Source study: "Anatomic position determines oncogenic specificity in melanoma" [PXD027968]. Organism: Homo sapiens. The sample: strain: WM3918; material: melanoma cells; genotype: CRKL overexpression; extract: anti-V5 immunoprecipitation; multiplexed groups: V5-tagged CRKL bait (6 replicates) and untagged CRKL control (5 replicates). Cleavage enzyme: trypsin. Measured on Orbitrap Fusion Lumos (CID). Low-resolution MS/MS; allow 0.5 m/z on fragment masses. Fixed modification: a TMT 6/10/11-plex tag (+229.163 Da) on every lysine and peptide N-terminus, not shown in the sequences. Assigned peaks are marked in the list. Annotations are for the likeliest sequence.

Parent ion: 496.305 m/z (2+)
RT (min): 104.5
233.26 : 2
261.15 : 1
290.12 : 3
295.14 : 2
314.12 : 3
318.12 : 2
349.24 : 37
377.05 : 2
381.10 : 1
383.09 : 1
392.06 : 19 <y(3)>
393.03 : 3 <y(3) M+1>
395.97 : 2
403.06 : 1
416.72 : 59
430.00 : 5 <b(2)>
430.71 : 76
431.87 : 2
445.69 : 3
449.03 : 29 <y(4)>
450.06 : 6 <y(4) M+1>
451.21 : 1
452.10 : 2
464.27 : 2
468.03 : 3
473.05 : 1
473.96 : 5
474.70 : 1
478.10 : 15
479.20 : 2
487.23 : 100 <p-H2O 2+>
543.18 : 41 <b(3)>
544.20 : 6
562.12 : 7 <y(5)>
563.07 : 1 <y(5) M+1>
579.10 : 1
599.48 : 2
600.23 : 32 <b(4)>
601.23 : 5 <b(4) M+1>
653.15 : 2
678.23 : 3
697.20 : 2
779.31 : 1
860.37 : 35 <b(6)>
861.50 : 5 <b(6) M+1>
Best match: SLLGPYL [98%]
Chemical formula: C45[13C]4H79N8[15N]O12
Calculated monoisotopic mass: 990.5953 Da
Matched intensity: 54%
Cleavage: one end was not made by the enzyme